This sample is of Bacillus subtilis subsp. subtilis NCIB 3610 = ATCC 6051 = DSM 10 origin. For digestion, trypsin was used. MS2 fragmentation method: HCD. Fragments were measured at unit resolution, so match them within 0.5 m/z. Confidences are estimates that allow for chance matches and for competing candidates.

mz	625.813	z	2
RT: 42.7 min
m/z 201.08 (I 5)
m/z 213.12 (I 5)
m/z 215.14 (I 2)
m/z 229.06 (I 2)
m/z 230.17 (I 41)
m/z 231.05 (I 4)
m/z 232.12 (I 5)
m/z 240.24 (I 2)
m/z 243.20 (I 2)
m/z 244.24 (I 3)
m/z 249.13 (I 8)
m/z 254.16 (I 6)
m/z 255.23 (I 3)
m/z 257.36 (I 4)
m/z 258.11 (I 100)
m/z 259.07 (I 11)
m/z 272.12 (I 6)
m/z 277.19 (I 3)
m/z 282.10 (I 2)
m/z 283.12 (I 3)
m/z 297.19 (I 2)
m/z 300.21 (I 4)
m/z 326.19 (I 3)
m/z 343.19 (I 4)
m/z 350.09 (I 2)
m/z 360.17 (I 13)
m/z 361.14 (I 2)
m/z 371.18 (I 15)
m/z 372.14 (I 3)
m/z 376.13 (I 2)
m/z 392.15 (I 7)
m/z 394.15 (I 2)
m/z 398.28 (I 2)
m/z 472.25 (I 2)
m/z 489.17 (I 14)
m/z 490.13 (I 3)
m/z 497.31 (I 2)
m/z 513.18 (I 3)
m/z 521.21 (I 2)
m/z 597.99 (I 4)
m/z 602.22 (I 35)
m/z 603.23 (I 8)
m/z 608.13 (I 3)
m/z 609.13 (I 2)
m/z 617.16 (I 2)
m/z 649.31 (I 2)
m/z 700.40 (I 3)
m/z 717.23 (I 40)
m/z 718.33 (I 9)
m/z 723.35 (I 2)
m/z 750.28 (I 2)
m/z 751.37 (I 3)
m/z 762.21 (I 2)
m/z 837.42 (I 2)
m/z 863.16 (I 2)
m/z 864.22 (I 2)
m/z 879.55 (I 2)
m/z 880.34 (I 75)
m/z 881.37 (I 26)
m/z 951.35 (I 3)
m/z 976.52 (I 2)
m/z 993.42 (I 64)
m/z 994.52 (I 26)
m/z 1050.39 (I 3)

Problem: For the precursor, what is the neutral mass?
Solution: In daltons, 1249.611, from (m/z − 1.00728) × 2.

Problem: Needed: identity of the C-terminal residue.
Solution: It is arginine (R).

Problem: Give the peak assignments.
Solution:
232.12 → y2 +GR
360.17 → y3 +Q
489.17 → y4 +E
602.22 → y5 +I
717.23 → y6 +D
880.34 → y7 +Y
993.42 → y8 +L
258.11 → b2 +AW
371.18 → b3 +L
649.31 → b5 +YD
762.21 → b6 +I
215.14 → y2-NH3
472.25 → y4-NH3
230.17 → a2
361.14 → y3 13C
372.14 → b3 13C
490.13 → y4 13C
603.23 → y5 13C
718.33 → y6 13C
881.37 → y7 13C
994.52 → y8 13C

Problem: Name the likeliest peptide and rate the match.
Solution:
1. AWLYDIEQGR 99%

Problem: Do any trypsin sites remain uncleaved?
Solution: No.

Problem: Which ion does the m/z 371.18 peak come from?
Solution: It is b3 at m/z 371.18: the first 3 residues (AWL), charge 1+.